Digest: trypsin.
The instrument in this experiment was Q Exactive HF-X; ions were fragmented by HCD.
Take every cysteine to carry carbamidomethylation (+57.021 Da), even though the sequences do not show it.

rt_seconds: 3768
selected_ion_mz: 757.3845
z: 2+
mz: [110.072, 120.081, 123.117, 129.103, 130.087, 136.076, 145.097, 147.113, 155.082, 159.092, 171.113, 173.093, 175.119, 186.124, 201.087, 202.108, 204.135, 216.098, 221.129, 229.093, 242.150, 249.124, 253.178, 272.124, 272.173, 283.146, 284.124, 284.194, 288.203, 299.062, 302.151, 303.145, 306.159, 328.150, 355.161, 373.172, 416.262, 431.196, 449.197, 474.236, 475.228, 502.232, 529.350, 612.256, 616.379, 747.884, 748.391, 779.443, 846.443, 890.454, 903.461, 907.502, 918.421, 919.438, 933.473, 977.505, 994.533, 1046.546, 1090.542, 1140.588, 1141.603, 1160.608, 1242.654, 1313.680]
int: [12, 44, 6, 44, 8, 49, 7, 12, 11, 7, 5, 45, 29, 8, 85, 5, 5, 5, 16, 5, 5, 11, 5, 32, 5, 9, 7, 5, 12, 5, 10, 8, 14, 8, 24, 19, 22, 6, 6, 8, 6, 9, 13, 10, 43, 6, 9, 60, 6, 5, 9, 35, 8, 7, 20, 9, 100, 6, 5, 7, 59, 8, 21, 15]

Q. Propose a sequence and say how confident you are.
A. AEATFSQYSIQLR 99%

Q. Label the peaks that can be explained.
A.
- 120.08: F immonium
- 136.08: Y immonium
- 173.09: a2
- 175.12: y1
- 201.09: b2
- 216.10: int SQ
- 221.13: int TF-CO
- 242.15: int IQ
- 249.12: int TF
- 272.12: b3
- 288.20: y2
- 355.16: b4-H2O
- 373.17: b4
- 416.26: y3
- 502.23: b5-H2O
- 529.35: y4
- 616.38: y5
- 779.44: y6
- 907.50: y7
- 977.51: y8-NH3
- 994.53: y8
- 1141.60: y9
- 1242.65: y10
- 1313.68: y11

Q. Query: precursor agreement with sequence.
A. The expected m/z is 757.3859, making the error -1.9 ppm.

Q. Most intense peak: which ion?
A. The peak at m/z 994.533 belongs to y8, i.e. the last 8 residues (SQYSIQLR), charge 1+.